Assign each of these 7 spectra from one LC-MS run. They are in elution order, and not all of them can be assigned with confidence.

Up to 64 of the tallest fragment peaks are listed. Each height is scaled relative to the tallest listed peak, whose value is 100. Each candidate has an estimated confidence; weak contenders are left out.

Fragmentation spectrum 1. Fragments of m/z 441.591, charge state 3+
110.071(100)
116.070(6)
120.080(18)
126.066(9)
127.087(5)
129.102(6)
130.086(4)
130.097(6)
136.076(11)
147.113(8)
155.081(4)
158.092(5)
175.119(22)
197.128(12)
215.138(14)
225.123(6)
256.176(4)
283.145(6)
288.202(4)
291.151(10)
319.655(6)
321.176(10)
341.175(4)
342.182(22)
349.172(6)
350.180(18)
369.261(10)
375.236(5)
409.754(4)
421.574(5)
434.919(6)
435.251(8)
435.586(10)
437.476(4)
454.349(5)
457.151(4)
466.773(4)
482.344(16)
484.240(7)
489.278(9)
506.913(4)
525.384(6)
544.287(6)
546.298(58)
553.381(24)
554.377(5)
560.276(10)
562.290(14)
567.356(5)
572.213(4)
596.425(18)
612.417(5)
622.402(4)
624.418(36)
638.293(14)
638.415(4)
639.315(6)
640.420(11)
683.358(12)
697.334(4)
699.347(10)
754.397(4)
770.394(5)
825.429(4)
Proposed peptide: RVLIAAH[+15.9949]GNSLR [75%]; else something else [25%]
Observed mass: 1321.751 Da
Peak annotations: Imm-H (110.071), b2-NH3 2+ (120.080), y1-NH3 (158.092), y1 (175.119), b2 (256.176), y2 (288.202), y6-H2O 2+ (341.175), y6 2+ (350.180), b3 (369.261), y3 (375.236), parent-H2O 3+ (435.586), a4 (454.349), b4 (482.344), y4 (489.278), a5 (525.384), y5 (546.298), b5 (553.381), a6 (596.425), b6 (624.418), y6 (699.347), y7 (770.394)

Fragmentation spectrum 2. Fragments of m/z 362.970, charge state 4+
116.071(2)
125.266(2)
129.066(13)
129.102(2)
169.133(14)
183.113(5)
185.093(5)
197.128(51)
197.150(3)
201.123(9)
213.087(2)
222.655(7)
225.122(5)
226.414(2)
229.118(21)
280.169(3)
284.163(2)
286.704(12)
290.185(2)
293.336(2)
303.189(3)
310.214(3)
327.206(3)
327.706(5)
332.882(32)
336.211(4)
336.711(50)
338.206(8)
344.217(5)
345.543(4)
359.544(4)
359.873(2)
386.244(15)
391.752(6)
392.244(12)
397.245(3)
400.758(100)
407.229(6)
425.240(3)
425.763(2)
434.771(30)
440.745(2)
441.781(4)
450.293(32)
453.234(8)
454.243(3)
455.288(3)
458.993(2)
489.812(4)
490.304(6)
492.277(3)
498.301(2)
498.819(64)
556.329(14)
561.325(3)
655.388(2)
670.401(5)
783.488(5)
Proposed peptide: [-18.0106]-EIIDPVLDRIRK [70%]; else something else [30%]
Observed mass: 1447.851 Da
Peak annotations: y1-H2O (129.102), internal DP-CO (185.093), a2 (197.128), internal ID-CO (201.123), internal DP (213.087), b2 (225.122), internal ID (229.118), y4 2+ (286.704), a3 (310.214), y8 3+ (332.882), b3 (338.206), y5 2+ (344.217), y6-H2O 2+ (391.752), y6-NH3 2+ (392.244), y6 2+ (400.758), a4 (425.240), y7-NH3 2+ (441.781), y7 2+ (450.293), b4 (453.234), y8-H2O 2+ (489.812), y8-NH3 2+ (490.304), internal LDRI (498.301), y8 2+ (498.819), y9 2+ (556.329), y5-NH3 (670.401), y6-NH3 (783.488)

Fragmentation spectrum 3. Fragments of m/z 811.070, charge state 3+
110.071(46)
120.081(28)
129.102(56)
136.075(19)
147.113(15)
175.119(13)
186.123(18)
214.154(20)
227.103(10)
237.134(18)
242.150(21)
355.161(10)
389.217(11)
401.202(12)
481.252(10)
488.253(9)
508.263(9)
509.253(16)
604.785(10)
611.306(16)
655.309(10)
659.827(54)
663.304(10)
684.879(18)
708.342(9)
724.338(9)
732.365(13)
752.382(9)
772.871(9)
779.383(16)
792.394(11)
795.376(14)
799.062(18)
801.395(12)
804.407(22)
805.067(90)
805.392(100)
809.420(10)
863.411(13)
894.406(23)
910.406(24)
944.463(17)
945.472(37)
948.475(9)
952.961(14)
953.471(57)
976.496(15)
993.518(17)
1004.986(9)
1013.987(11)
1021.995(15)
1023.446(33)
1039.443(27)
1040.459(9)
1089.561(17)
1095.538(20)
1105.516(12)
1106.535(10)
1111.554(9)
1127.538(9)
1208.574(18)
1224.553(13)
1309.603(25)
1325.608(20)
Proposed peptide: unidentified
Observed mass: 2430.188 Da

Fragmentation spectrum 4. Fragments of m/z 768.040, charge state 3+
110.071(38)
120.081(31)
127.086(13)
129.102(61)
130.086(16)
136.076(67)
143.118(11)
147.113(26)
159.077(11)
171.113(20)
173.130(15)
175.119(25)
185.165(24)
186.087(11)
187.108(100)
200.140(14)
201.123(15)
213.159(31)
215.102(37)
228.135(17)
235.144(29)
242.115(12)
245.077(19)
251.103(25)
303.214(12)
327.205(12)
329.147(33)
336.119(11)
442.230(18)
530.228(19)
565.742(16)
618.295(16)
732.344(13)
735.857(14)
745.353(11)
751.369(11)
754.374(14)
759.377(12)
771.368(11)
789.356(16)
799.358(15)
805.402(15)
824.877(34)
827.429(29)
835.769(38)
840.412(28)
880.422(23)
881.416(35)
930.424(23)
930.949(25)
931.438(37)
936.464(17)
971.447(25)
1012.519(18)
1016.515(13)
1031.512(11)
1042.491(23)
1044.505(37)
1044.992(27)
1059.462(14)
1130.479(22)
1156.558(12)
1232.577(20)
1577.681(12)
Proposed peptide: DVGGIVLANAC[+57.0215]GPC[+57.0215]IGQW[+15.9949]DRK [70%]; else something else [30%]
Observed mass: 2301.098 Da
Peak annotations: y1-H2O (129.102), y1-NH3 (130.086), y1 (147.113), a2 (187.108), b2 (215.102), internal GGI (228.135), y2 (303.214), internal VGGI (327.205), b4 (329.147), b5 (442.230), y12 2+ (732.344), y13 2+ (789.356), y6 (805.402), y14 2+ (824.877), y15 2+ (881.416), y16 2+ (930.949), y19 2+ (1044.505), y10 (1232.577), y13 (1577.681)

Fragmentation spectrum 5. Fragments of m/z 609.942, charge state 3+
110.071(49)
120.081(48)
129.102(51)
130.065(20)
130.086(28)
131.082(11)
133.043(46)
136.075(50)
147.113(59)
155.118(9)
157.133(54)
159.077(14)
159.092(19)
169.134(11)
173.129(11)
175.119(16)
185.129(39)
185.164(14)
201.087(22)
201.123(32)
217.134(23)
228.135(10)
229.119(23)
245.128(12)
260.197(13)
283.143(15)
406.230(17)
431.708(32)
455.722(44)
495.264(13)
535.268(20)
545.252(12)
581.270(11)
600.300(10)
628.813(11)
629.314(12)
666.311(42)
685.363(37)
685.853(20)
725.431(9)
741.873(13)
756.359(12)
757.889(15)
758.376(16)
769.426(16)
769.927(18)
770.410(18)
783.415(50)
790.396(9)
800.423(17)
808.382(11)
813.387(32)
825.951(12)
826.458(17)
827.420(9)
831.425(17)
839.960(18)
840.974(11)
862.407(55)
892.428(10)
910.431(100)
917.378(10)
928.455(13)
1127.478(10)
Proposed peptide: ALAEEWGC[+57.0215]PFMETSAK at M+1 [99%]
Observed mass: 1826.804 Da (M+1 peak)
Peak annotations: Imm-F (120.081), y1-H2O (129.102), y1-NH3 (130.086), Imm-C(cam) (133.043), y1 (147.113), a2 (157.133), Imm-W (159.092), b2 (185.129), y2-NH3 (201.123), y4 (406.230), y8 2+ (455.722), y5 (535.268), y6 (666.311), y7 (813.387), y8-H2O (892.428), y8 (910.431), b8 (917.378), y10 (1127.478)

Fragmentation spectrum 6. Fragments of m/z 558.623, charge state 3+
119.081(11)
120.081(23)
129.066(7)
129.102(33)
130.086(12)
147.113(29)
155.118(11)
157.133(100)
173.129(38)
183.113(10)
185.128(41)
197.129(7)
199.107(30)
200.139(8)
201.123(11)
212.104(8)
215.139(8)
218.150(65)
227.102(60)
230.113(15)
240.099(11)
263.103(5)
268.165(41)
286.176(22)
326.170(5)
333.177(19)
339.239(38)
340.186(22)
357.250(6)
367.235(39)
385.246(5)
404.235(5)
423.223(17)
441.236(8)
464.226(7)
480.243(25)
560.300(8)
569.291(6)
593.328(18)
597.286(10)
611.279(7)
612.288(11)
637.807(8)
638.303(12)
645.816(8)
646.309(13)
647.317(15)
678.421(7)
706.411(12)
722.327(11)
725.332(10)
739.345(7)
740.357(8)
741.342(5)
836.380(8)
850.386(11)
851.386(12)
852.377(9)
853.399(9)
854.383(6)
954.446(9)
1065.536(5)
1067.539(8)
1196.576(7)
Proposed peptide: no peptide assigned
Observed mass: 1672.847 Da

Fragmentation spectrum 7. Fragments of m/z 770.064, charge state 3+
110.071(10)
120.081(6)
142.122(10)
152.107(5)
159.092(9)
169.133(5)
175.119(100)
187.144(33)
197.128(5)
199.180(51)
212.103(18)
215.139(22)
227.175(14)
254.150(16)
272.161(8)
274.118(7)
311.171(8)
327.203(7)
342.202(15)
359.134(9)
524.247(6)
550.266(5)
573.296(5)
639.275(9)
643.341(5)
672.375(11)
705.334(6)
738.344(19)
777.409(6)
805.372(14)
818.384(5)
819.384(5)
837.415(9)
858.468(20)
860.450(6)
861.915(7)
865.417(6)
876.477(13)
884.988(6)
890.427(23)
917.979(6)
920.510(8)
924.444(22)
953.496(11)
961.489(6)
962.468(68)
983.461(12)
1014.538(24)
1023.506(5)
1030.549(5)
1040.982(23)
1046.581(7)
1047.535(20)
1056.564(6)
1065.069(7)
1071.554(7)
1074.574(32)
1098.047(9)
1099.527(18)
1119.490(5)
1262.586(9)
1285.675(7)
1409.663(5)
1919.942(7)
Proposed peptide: LTGMAFRVPTAN[+0.9840]VSVVDLTC[+57.0215]R [45%]; else something else [55%]
Observed mass: 2307.170 Da
Peak annotations: Imm-F (120.081), y1 (175.119), a2 (187.144), b2-H2O (197.128), b2 (215.139), b3-H2O (254.150), b3 (272.161), b7 (777.409), b8-H2O (858.468), b8 (876.477), y16 2+ (917.979), y17 2+ (953.496), a10 (1046.581), y19 2+ (1047.535), b10-H2O (1056.564), b10 (1074.574), y20 2+ (1098.047)

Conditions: The study's record names Homo sapiens and Mus musculus. Recorded for this sample: strain: C57BL/6; material: cerebellum; genotype: wild type; extract: whole tissue lysate (8 M urea); method: Orbitrap Exploris 480. Protease used: trypsin. Fragmentation | HCD.